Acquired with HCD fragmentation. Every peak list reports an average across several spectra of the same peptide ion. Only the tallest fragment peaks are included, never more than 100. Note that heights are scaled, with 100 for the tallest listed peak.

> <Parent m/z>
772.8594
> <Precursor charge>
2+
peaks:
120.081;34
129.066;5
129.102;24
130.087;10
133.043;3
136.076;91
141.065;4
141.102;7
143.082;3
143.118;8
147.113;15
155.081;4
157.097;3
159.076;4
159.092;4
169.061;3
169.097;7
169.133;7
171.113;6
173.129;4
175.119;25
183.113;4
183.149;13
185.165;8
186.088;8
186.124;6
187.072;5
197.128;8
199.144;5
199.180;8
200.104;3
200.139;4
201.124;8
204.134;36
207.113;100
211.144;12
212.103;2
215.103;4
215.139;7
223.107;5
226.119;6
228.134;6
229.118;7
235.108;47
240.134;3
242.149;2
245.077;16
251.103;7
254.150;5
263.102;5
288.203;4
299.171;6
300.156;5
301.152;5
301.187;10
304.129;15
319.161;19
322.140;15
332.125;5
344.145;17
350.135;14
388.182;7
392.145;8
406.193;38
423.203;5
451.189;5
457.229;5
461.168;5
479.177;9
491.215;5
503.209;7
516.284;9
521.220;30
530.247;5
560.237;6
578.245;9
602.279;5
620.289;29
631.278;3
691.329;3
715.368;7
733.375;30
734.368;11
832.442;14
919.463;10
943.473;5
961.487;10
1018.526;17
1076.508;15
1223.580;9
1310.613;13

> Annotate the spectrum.
147.113 y1 +K, 204.134 y2 +G, 319.161 y3 +N(deam), 406.193 y4 +S, 521.220 y5 +D, 620.289 y6 +V, 733.375 y7 +I, 832.442 y8 +V, 961.487 y9 +E, 1076.508 y10 +D, 1223.580 y11 +F, 1310.613 y12 +S, 235.108 b2 +AY, 322.140 b3 +S, 129.102 y1-H2O, 130.087 y1-NH3, 186.124 y2-H2O, 301.152 y3-H2O, 388.182 y4-H2O, 503.209 y5-H2O, 602.279 y6-H2O, 715.368 y7-H2O, 943.473 y9-H2O, 530.247 y10-NH3++, 304.129 b3-H2O, 207.113 a2, 201.124 EV-CO internal, 215.103 VD internal, 223.107 YS-CO internal, 229.118 EV internal, 245.077 DE internal, 251.103 YS internal, 263.102 FD internal, 332.125 SFD-H2O internal, 344.145 DEV internal, 350.135 SFD internal, 392.145 FDE internal, 457.229 DEVI internal, 479.177 SFDE internal, 491.215 FDEV internal, 120.081 F immonium, 136.076 Y immonium, 734.368 y7 iso1

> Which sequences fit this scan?
1. AYSFDEVIVDSN(deam)GK (prob. 0.99)

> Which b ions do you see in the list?
b2 and b3.

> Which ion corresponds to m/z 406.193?
Ion y4 is the peak at m/z 406.193: the last 4 residues (SNGK), charge 1+.